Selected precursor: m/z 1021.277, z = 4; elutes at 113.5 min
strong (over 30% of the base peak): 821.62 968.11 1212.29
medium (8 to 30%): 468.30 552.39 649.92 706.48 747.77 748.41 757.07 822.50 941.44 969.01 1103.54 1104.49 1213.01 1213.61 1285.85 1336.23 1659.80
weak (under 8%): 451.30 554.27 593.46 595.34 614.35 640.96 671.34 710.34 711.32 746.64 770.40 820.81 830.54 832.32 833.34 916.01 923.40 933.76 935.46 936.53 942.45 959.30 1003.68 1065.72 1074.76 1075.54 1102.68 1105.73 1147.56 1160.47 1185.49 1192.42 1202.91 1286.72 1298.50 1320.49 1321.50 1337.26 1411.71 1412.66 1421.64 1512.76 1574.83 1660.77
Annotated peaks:
451.30: y1+
468.30: y6++
552.39: y8++
595.34: y3+
649.92: b9++
706.48: b10++
710.34: y4+
757.07: b11++
821.62: b12-H2O++ or y5-NH3+
923.40: b6-H2O+
935.46: y6+
936.53: y6+ isotope
941.44: b6+
942.45: b6+ isotope
968.11: y15++
1074.76: b16++
1103.54: y8+
1104.49: y8+ isotope
1185.49: b8+
1212.29: y19++
1213.61: y9-H2O+
1285.85: y20++
1298.50: b9+
1336.23: y21++
1411.71: b10+
1412.66: b10+ isotope
1512.76: b11+
1659.80: b12+ or y13-H2O+
Likeliest peptide: (+304.21)-LGSN(+0.98)TYPFLLTFPDYLPC(+57.02)SVM(+15.99)LQPAPQDSGK(+304.21), leaning
Measured neutral mass: 4081.079 Da

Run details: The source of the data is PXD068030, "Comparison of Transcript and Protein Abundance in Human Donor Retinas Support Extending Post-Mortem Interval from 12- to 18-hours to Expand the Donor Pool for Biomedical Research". The sample comes from Homo sapiens. Sample conditions: material: retina (macular punch inferior to fovea); mixed in multiplex: post-mortem interval 12 h and 18 h, 7 donors; fraction: high pH fraction 34% acetonitrile. Peptides were generated by digestion with trypsin. The spectra come from Orbitrap Eclipse, and fragmentation was by CID. Low-resolution MS/MS; allow 0.5 m/z on fragment masses.